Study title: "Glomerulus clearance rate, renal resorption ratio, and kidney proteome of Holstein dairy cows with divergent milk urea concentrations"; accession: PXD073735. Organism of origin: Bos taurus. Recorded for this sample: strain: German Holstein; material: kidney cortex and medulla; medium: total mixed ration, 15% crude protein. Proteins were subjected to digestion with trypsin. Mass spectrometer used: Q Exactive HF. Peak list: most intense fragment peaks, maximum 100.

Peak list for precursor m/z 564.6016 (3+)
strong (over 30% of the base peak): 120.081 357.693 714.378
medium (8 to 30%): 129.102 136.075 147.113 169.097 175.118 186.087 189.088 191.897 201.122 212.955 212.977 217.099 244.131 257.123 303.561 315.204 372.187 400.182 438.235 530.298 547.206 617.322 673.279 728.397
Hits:
1. AGQEETGFSAPSSQPAK	high
Mods: none | Error: +1.8 ppm | Backbone bonds with an ion: 7 of 16 | Source protein: Solute carrier family 29 member 1 (SLC29A1, F6PZI3) | Residues: 340-356 | Order taken from the database: A1-Q3, E4-G7, F8-A10, S13-Q14, P15-A16
Annotation: 714.378 [y7] | 357.693 [y7++] | 120.081 [F immonium] | 315.204 [y3] | 129.102 [y1-H2O] | 617.322 [y6] | 147.113 [y1] | 400.182 [internal-PSSQ] | 257.123 [b3] | 530.298 [y5] | 673.279 [b7] | 169.097 [internal-AP] | 201.122 [y2-NH3] | 186.087 [internal-GQ]